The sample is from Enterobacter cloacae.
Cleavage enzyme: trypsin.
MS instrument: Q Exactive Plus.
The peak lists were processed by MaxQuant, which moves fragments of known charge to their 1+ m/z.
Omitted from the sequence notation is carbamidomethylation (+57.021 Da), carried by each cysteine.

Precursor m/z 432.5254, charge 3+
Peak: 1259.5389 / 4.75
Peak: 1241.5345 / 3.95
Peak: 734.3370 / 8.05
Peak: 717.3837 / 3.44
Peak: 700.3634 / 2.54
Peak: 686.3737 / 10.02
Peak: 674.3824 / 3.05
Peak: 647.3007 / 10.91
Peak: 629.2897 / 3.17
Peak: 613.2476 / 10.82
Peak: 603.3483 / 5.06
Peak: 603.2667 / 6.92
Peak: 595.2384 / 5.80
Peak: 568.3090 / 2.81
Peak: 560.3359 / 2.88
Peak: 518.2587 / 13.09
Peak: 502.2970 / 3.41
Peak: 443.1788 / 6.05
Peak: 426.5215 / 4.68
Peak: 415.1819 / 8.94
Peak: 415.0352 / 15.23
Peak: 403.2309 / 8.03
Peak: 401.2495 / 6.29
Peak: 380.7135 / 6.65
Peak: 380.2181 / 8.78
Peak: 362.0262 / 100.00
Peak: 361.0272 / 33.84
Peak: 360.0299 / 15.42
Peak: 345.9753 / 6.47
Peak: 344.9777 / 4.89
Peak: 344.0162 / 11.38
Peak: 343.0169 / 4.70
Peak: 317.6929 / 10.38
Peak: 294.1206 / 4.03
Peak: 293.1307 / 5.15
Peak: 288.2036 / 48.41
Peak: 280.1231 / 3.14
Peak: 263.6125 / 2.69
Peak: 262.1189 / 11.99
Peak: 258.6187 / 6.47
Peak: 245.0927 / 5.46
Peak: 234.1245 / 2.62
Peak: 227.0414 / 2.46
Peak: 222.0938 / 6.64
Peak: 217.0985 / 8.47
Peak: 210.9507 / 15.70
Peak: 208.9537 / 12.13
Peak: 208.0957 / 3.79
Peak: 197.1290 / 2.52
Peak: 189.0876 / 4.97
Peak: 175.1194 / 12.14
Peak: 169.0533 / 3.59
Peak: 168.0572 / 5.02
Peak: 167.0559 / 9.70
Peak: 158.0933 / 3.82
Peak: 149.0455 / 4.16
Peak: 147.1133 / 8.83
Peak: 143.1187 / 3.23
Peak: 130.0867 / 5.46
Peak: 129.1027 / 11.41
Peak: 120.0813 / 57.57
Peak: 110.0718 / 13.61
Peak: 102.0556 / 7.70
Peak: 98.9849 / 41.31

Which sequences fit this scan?
EGHHTSEDDLR
Posterior probability: 0.99

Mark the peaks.
102.06 -> a1, 110.07 -> imm. H, 158.09 -> y1-NH3, 175.12 -> y1, 222.09 -> b4-H2O++, 288.20 -> y2, 403.23 -> y3, 426.52 -> precursor-H2O+++, 443.18 -> b4-H2O, 518.26 -> y4, 629.29 -> y5-H2O, 647.30 -> y5, 734.34 -> y6

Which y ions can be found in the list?
y1, y2, y3, y4, y5 and y6.

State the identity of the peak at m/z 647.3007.
The ion observed at m/z 647.3007 is y5. It represents the last 5 residues (EDDLR), charge 1+.

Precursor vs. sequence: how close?
Against the calculated m/z of 432.5252, the error is +0.4 ppm.